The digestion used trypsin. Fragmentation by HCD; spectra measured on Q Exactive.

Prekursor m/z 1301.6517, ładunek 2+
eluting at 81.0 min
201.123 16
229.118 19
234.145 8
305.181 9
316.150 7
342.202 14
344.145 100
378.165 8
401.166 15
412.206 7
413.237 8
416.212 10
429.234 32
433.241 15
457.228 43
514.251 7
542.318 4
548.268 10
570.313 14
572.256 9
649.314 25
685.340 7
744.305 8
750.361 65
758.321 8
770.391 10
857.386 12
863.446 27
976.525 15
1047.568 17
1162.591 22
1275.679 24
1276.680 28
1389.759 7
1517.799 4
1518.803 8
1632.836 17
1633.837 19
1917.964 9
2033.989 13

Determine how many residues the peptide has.
24 residues long.

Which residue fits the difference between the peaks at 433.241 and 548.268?
Here the gap is 115.027, a match for aspartate (D) with its residue mass of 115.027.

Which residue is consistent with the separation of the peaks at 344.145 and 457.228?
The spacing comes out at 113.083. That corresponds to leucine or isoleucine (L/I), residue mass 113.084.

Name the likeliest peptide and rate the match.
1. IDDILDGDIDEIIDALITTDQASK (confidence 0.99)

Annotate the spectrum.
201.123 (a2), 229.118 (b2), 234.145 (y2), 305.181 (y3), 316.150 (a3), 342.202 (int. DIL), 344.145 (b3), 401.166 (int. LDGD), 413.237 (int. IIDA), 416.212 (y4-NH3), 429.234 (a4), 433.241 (y4), 457.228 (b4), 542.318 (a5), 548.268 (y5), 570.313 (b5), 649.314 (y6), 685.340 (b6), 750.361 (y7), 857.386 (b8), 863.446 (y8), 976.525 (y9), 1047.568 (y10), 1162.591 (y11), 1275.679 (y12), 1276.680 (y12 isotope), 1517.799 (y14), 1632.836 (y15), 1633.837 (y15 isotope), 1917.964 (y18)

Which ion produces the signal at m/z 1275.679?
That peak, m/z 1275.679, is y12: the last 12 residues (IDALITTDQASK), charge 1+.

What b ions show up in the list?
b2, b3, b4, b5, b6 and b8.

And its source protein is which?
Peptide chain release factor 1 (prfA, A3DIL4, Acetivibrio thermocellus), residues 327 to 350.

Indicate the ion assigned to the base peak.
You are looking at b3 at m/z 344.145, which corresponds to the first 3 residues (IDD), charge 1+.